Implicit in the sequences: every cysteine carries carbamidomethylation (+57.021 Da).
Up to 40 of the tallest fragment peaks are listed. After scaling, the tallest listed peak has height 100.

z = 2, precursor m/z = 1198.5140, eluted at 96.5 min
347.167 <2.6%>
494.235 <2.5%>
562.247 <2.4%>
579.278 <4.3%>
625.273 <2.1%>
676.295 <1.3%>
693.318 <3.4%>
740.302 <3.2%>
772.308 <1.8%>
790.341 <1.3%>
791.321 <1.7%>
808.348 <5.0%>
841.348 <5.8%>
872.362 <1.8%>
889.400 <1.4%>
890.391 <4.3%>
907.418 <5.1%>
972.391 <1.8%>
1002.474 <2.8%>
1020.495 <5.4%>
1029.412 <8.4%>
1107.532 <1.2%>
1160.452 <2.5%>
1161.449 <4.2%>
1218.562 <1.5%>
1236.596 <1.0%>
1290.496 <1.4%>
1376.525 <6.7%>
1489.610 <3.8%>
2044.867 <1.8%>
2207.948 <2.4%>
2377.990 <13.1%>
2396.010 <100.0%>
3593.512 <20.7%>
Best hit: TSYNLNDVLSEMGMTDMFGDR 0.99
PTMs: none
Formula: C99H154N26O37S3
Calculated monoisotopic mass: 2395.0130 Da
Mass error: +0.2 ppm
Explained intensity: 80%
Bond coverage: 16 of 20
Neutral mass: 2395.013 Da
Stretches of unproven order: T1-S2, N4-L5, G19-R21
Explained peaks: y3 at 347.17; y4 at 494.24; b5-NH3 at 562.25; b5 at 579.28; y5 at 625.27; b6-NH3 at 676.30; b6 at 693.32; y6 at 740.30; b7-H2O at 790.34; b7-NH3 at 791.32; b7 at 808.35; y7 at 841.35; b8-H2O at 889.40; b8-NH3 at 890.39; b8 at 907.42; y8 at 972.39; b9 at 1020.50; y9 at 1029.41; b10 at 1107.53; y10 at 1160.45; b11-H2O at 1218.56; y12 at 1376.53; y13 at 1489.61; y18 at 2044.87; y19 at 2207.95; parent at 2396.01

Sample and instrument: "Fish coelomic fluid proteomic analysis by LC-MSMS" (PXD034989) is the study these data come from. Digestion enzyme: trypsin. MS instrument: timsTOF Pro.